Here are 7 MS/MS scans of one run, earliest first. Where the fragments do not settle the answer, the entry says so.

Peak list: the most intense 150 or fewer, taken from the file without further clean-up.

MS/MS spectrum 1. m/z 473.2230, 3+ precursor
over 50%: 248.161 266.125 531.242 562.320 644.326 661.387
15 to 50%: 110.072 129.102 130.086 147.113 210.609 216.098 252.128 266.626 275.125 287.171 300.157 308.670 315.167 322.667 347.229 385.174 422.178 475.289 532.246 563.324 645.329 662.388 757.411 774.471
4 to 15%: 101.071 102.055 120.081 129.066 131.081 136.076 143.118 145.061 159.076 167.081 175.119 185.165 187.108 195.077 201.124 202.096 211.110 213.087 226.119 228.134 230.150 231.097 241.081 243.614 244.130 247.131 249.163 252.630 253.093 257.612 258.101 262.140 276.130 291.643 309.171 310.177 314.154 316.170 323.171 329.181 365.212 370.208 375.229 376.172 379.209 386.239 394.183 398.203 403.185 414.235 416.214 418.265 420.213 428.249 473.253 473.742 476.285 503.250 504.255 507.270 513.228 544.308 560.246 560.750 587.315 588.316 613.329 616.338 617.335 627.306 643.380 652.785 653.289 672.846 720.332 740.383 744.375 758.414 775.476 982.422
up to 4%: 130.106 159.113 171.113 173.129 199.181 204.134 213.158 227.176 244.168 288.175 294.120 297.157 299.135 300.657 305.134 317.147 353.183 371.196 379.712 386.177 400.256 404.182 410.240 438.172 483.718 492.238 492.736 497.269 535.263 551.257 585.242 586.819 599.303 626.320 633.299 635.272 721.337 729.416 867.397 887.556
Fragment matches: 129.102 -> y1-H2O; 110.072 -> H immonium; 147.113 -> y1; 130.086 -> y1-NH3; 101.071 -> Q immonium; 120.081 -> F immonium; 102.055 -> E immonium; 136.076 -> Y immonium; 143.118 -> a2; 504.255 -> y4; 982.422 -> y8; 560.750 -> y9++ iso1; 652.785 -> y11++; 560.246 -> y9++; 720.332 -> y6; 653.289 -> y11++ iso1; 867.397 -> y7; 721.337 -> y6 iso1; 633.299 -> y5; 130.106 -> y1-H2O iso1; 171.113 -> b2; 551.257 -> b5
Best match: LGQHDFSEGHYK
Reliability: 0.90
Neutral mass: 1416.647 Da | Stretches of unproven order: G9-Y11
Probable second peptide in the scan: HHQQLLVSGAVTK, 3+, precursor 473.27. Ions: 248.161 -> y2; 275.125 -> b2; 347.229 -> y3; 403.185 -> b3; 418.265 -> y4; 475.289 -> y5; 531.242 -> b4; 562.320 -> y6; 644.326 -> b5; 661.387 -> y7; 757.411 -> b6; 774.471 -> y8; 887.556 -> y9

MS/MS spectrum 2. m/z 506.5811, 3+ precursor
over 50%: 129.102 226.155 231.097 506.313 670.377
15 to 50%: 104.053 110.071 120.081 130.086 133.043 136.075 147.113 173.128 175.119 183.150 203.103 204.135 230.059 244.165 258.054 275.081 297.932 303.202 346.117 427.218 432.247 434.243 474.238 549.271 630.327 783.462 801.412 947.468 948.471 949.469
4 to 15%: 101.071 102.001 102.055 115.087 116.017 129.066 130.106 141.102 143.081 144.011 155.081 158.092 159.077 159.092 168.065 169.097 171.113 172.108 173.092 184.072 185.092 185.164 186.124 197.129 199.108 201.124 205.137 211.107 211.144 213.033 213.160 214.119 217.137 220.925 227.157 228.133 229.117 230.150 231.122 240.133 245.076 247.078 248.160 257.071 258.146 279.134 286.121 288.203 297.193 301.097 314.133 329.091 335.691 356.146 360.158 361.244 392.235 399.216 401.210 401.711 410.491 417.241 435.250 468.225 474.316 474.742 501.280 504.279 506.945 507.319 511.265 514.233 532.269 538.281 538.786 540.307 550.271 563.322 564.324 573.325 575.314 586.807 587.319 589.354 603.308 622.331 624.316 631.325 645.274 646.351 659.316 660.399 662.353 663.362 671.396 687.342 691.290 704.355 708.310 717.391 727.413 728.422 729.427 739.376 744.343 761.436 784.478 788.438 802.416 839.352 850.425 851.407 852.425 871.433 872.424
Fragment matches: 129.102 -> y1-H2O; 947.468 -> y9; 204.135 -> y2; 275.081 -> b2; 133.043 -> a1; 147.113 -> y1; 948.471 -> y9 iso1; 549.271 -> y5; 104.053 -> M immonium; 258.054 -> b2-NH3; 130.086 -> y1-NH3; 346.117 -> b3; 303.202 -> y3; 949.469 -> y9 iso2; 474.238 -> y9++; 434.243 -> y4; 186.124 -> y2-H2O; 514.233 -> internal PGMLD; 662.353 -> y6; 297.193 -> internal APK; 538.281 -> y10++; 586.807 -> y11++; 329.091 -> b3-NH3; 360.158 -> internal MLD; 435.250 -> y4 iso1; 286.121 -> internal PGM; 645.274 -> internal PGMLDM; 839.352 -> b8-NH3; 130.106 -> y1-H2O iso1; 257.071 -> b2-H2O; 663.362 -> y6 iso1; 622.331 -> y12++; 708.310 -> b7-NH3; 550.271 -> y5 iso1; 474.742 -> y9++ iso1; 205.137 -> y2 iso1; 538.786 -> y10++ iso1
Best match: C[+57.0215]NAPKPGMLDMVGK
Reliability: 0.99
Neutral mass: 1516.721 Da | Stretches of unproven order: C1-N2, P6-M8
Probable second peptide in the scan: AAALGEPAWK, 2+, precursor 507.27. Ions: 143.081 -> b2; 214.119 -> b3; 501.280 -> y4; 630.327 -> y5; 687.342 -> y6

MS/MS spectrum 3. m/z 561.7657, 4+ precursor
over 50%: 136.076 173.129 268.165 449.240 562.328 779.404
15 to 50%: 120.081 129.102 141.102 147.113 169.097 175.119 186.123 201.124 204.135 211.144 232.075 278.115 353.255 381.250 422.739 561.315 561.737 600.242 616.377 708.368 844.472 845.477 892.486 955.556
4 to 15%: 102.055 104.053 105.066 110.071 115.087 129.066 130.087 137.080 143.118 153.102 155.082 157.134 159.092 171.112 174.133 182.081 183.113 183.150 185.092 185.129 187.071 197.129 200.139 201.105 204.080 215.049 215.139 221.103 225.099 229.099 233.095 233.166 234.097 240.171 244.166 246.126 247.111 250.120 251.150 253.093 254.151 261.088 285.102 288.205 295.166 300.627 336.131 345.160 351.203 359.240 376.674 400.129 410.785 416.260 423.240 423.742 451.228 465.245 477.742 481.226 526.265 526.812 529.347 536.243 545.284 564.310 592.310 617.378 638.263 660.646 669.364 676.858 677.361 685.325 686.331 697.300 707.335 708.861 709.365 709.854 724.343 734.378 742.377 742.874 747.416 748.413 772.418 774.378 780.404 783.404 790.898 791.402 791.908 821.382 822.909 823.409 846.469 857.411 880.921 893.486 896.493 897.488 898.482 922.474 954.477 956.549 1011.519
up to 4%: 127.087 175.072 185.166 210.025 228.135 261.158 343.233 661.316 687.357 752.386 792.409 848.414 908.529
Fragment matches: 136.076 -> Y immonium; 173.129 -> a2; 120.081 -> F immonium; 129.102 -> y1-H2O; 147.113 -> y1; 186.123 -> y2-H2O; 204.135 -> y2; 600.242 -> b5; 201.124 -> b2; 676.858 -> y12-CH4SO++; 130.087 -> y1-NH3; 110.071 -> H immonium; 685.325 -> y6; 400.129 -> internal M[+15.9949]HD; 709.365 -> y12++ iso1; 351.203 -> y3; 708.861 -> y12++; 677.361 -> y12-CH4SO++ iso1; 104.053 -> M immonium; 183.113 -> b2-H2O; 823.409 -> y14++ iso1; 465.245 -> y4; 536.243 -> b5-CH4SO; 742.874 -> y13-CH4SO++ iso1; 822.909 -> y14++; 686.331 -> y6 iso1; 697.300 -> b6; 137.080 -> Y immonium iso1; 742.377 -> y13-CH4SO++; 174.133 -> a2 iso1; 300.627 -> b5++; 774.378 -> y13++
Best match: SIM[+15.9949]HDPMAM[+15.9949]RPFLGYNFGK
Reliability: 0.95
Neutral mass: 2243.034 Da | Stretches of unproven order: S1-I2, M3-D5, A8-L13, G14-Y15

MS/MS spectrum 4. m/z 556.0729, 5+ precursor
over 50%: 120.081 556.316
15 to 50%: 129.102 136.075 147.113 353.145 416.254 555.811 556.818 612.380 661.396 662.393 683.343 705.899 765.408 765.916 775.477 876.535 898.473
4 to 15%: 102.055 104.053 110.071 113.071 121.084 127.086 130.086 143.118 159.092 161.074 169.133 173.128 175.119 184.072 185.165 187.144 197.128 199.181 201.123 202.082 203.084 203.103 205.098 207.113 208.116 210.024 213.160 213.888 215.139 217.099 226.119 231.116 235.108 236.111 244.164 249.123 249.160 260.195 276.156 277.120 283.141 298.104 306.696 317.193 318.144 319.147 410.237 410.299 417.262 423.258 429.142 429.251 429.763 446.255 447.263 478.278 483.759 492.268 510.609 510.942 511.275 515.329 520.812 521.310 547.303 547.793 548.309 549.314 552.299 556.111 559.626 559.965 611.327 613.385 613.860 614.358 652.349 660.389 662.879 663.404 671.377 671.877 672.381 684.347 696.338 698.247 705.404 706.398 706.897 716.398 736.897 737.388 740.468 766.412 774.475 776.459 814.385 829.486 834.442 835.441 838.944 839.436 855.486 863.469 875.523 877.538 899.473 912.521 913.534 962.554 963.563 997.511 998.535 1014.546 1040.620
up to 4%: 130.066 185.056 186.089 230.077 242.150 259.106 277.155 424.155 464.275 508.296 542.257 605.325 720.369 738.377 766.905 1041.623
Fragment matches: 120.081 -> F immonium; 612.380 -> y6; 416.254 -> y4; 765.408 -> y15++; 765.916 -> y15++ iso1; 306.696 -> y6++; 175.119 -> y1; 671.377 -> y13++; 121.084 -> F immonium iso1; 614.358 -> y12++ iso1; 838.944 -> y16++; 912.521 -> y9; 510.942 -> y15+++ iso1; 613.860 -> y12++; 104.053 -> M immonium; 740.468 -> y7; 110.071 -> H immonium; 510.609 -> y15+++; 102.055 -> E immonium; 520.812 -> y10++; 671.877 -> y13++ iso1; 559.965 -> y16+++ iso1; 559.626 -> y16+++; 317.193 -> y3; 521.310 -> y10++ iso1; 613.385 -> y6 iso1; 736.897 -> y14++; 515.329 -> y5; 766.412 -> y15++ iso2; 202.082 -> a2; 672.381 -> y13++ iso2; 1040.620 -> y10; 511.275 -> y15+++ iso2; 1041.623 -> y10 iso1; 242.150 -> internal VAA; 230.077 -> b2
Best match: NDFNHELTEFGMDSVKGDKPVVAAR
Reliability: 0.99
Neutral mass: 2775.328 Da | Stretches of unproven order: N1-D2, F3-E9, S14-V15, G17-D18

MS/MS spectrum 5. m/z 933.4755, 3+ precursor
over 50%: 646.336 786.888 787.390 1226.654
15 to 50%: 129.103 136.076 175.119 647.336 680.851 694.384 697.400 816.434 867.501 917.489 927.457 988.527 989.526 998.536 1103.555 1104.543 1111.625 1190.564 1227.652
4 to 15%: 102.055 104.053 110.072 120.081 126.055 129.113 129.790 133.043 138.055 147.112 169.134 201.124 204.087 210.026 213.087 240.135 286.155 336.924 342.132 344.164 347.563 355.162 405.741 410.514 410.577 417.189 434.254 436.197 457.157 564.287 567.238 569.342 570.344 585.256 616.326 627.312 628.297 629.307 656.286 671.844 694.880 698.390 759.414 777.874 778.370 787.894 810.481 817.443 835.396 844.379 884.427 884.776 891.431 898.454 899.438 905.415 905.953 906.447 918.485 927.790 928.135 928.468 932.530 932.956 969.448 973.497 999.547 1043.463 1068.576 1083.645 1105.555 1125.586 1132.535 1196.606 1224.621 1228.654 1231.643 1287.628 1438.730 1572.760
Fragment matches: 1226.654 -> b11; 646.336 -> y5; 786.888 -> y14++; 787.390 -> y14++ iso1; 1227.652 -> b11 iso1; 816.434 -> y7; 867.501 -> b8; 927.457 -> prec-H2O+++; 1111.625 -> b10; 175.119 -> y1; 998.536 -> b9; 647.336 -> y5 iso1; 697.400 -> b6; 1228.654 -> b11 iso2; 810.481 -> b7; 817.443 -> y7 iso1; 569.342 -> b5; 778.370 -> y14-NH3++; 434.254 -> b8++; 787.894 -> y14++ iso2; 104.053 -> M immonium; 999.547 -> b9 iso1; 759.414 -> y6; 570.344 -> b5 iso1; 927.790 -> prec-H2O+++ iso1; 629.307 -> y5-NH3; 1125.586 -> b21++; 1572.760 -> y14; 129.113 -> a1; 777.874 -> y14-H2O++; 835.396 -> y15-H2O++; 436.197 -> y3; 133.043 -> C(cam) immonium; 405.741 -> b7++; 286.155 -> b2; 102.055 -> E immonium
Best match: RELAVQLGMLDP[+15.9949]DERTAAGLPLTC[+57.0215]R
Reliability: 0.85
Neutral mass: 2797.405 Da | Stretches of unproven order: R1-E2, L3-V5, P12-A18, T23-C24

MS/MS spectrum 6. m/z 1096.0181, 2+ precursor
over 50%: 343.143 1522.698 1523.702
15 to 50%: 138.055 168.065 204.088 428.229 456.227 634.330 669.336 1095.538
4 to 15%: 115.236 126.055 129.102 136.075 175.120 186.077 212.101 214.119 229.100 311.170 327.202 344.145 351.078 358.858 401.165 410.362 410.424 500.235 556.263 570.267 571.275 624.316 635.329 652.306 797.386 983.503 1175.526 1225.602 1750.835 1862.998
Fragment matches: 1522.698 -> y12; 343.143 -> internal NPM; 1523.702 -> y12 iso1; 634.330 -> y5; 456.227 -> internal PMNI; 669.336 -> b6; 136.075 -> Y immonium; 214.119 -> b2; 175.120 -> y1; 652.306 -> b6-NH3; 797.386 -> y6; 1175.526 -> y9; 229.100 -> internal PM; 344.145 -> internal NPM iso1; 556.263 -> b5; 212.101 -> internal NP; 311.170 -> b3; 635.329 -> y5 iso1
Best match: VNPMNIPSYSYQYPSFQR
Reliability: 0.90
Neutral mass: 2190.022 Da | Stretches of unproven order: V1-N2, M4-N5, P7-Y9, S10-Q12, P14-Q17

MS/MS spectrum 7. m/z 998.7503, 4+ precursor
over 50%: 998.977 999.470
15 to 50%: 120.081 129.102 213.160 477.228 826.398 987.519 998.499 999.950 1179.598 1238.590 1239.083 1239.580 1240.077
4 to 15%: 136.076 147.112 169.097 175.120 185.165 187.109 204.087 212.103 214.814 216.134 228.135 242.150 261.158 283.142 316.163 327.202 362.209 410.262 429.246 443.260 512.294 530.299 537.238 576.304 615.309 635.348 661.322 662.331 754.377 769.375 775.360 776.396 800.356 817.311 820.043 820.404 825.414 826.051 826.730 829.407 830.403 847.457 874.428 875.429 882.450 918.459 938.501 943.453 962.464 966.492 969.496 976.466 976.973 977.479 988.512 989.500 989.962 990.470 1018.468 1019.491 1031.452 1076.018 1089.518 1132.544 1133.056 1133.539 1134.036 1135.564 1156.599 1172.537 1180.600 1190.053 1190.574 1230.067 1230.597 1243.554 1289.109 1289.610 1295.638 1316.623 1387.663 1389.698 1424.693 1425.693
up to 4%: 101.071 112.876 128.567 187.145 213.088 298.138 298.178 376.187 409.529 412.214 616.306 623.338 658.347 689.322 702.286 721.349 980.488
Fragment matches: 1239.083 -> y24++ iso1; 1238.590 -> y24++; 120.081 -> F immonium; 1239.580 -> y24++ iso2; 1240.077 -> y24++ iso3; 987.519 -> b9; 477.228 -> y4; 213.160 -> b2; 129.102 -> y1-H2O; 1289.610 -> y25++ iso1; 261.158 -> y2; 136.076 -> Y immonium; 826.051 -> y24+++; 185.165 -> a2; 147.112 -> y1; 327.202 -> b3; 874.428 -> b8; 1289.109 -> y25++; 530.299 -> internal PAFLT; 1190.053 -> y23++; 1230.067 -> y24-NH3++; 1132.544 -> y22++; 661.322 -> internal PAYSEL; 918.459 -> y17++; 429.246 -> internal LPAF; 875.429 -> b8 iso1; 283.142 -> internal NPA; 362.209 -> internal FLT; 576.304 -> y5; 969.496 -> b9-H2O; 316.163 -> internal PAF; 662.331 -> internal PAYSEL iso1; 228.135 -> internal GGL; 658.347 -> b6
Best match: LVNPAYSELPAFLTPDGGLNSGFM[+15.9949]IAHC[+57.0215]TAAALVSENK
Reliability: 0.70
Competing matches: LVNPAYSELPAFLTPDGGLNSGFMIAH[+15.9949]C[+57.0215]TAAALVSENK, 0.15
The fragments leave the site open.
Neutral mass: 3990.972 Da

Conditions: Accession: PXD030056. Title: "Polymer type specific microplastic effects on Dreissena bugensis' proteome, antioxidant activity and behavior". Source species: Dreissena rostriformis bugensis. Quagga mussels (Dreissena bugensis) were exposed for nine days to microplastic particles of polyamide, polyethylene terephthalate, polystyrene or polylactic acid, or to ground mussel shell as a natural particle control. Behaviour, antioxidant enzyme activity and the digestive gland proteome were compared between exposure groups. Recorded for this sample: material: digestive gland. Proteolysis: trypsin. Mass spectrometer: Q Exactive HF-X.